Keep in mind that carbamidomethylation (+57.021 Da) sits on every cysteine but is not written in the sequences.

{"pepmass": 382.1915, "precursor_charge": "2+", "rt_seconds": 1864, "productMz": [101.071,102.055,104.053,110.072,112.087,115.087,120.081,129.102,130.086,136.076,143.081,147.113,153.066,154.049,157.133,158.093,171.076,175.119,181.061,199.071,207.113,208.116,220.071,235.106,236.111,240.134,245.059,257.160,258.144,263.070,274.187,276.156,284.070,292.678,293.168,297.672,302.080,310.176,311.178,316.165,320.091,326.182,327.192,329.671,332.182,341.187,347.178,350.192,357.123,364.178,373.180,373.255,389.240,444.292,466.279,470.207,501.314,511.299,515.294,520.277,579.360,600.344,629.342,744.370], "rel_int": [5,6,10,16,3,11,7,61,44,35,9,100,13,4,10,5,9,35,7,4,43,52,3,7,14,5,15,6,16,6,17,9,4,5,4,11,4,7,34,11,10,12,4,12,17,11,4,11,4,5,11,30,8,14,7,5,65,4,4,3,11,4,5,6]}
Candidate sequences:
#1 [Formyl]-SM[Oxidation]GAVVR, probability 0.80
#2 S[Formyl]M[Oxidation]GAVVR, probability 0.10
The fragments leave the site open.
From protein: NAD(P) transhydrogenase, mitochondrial (Nnt, Q61941)
Location: 248-254
Taxon: Mus musculus
Measured neutral mass: 762.368 Da
Assignments (best match):
y1	175.12
y2	274.19
y3	373.26
y4	444.29
y5	501.31
b2	263.07
b3	320.09
y1-NH3	158.09
y2-NH3	257.16
y6-NH3²⁺	316.17
b2-CH4SO	199.07
b2-H2O	245.06
b3-H2O	302.08
p-CH4SO²⁺	350.19
imm M	104.05
imm R-NH3	112.09

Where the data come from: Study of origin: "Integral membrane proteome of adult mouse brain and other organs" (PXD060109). The specimen is from Mus musculus. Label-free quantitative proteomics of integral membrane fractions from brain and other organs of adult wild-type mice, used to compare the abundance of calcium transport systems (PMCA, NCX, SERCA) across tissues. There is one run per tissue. Conditions of this sample: genotype: wild type; material: heart; extract: integral membrane fraction (carbonate-extracted); time: adult. The digestion used trypsin.